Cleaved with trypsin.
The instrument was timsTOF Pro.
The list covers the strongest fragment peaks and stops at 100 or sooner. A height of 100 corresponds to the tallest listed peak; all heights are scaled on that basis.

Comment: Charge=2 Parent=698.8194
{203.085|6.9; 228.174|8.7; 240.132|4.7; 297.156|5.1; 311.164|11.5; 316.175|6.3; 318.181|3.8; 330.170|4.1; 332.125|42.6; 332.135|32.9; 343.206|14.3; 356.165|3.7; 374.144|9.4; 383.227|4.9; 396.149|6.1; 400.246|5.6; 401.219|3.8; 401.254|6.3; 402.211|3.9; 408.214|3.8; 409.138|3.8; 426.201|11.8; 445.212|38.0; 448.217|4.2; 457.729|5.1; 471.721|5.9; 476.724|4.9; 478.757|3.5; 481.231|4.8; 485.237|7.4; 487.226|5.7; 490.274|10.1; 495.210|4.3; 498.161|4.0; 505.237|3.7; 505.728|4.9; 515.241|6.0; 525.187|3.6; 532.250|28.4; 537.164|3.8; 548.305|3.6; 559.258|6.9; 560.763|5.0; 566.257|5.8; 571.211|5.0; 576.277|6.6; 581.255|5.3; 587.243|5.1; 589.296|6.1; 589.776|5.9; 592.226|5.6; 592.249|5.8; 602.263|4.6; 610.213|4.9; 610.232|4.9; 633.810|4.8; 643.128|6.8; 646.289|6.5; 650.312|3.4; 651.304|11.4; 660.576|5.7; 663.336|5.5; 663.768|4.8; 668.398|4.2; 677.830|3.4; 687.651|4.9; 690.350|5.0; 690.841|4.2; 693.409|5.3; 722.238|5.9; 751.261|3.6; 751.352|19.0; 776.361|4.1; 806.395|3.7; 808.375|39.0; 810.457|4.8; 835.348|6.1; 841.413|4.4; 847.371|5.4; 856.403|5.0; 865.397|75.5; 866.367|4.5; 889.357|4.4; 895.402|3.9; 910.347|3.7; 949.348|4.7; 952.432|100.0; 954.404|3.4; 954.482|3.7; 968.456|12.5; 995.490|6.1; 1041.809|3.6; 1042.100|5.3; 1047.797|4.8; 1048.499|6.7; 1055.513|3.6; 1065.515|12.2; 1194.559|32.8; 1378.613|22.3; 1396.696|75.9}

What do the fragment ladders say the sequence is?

The precursor appears at m/z 698.8194 with charge 2+; its neutral mass is 1395.624 Da.

Stepping through the y ions from the C-terminus, beginning from water plus a proton (19.018):
y ion 343.206: +324.188 = a stretch that the mass alone does not identify
y ion 490.274: +147.068 = F
y ion 650.312: +160.038 = C(+57.02)
y ion 751.352: +101.040 = T
y ion 808.375: +57.023 = G
y ion 865.397: +57.022 = G
y ion 952.432: +87.035 = S
y ion 1065.515: +113.083 = L/I
y ion 1194.559: +129.044 = E
From the end of the y ladder to the whole peptide (MH+): 202.07 = possibly A + M, or D + S (order not shown)

The b ions, taken from the N-terminus, build up from a proton (1.007):
b2 203.085: +202.078 = possibly A + M, or D + S, or T + T (order not shown)
b3 332.125: +129.040 = E
b4 445.212: +113.087 = L/I
b5 532.250: +87.038 = S
b ion 646.289: +114.039 = a gap consistent with N, or G + G

Partial sequence: <202.078>ELSGGTC[+57.0215]F<324.188>. Read L as L or I.

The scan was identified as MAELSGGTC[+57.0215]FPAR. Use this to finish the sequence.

Gap 202.078 -> MA (202.078)
Gap 324.188 -> PAR (324.191)
Its calculated mass is 1395.628 Da, and the precursor gives 1395.624.

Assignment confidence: very high
Peak assignments: 952.432 (y9+), 865.397 (y8+), 332.125 (b3+), 808.375 (y7+), 445.212 (b4+), 1194.559 (y11+), 532.250 (b5+), 751.352 (y6+), 343.206 (y3+), 1065.515 (y10+), 490.274 (y4+), 203.085 (b2+), 1048.499 (y10-NH3+), 646.289 (b7+), 476.724 (y9++), 889.357 (b9-H2O+), 650.312 (y5+)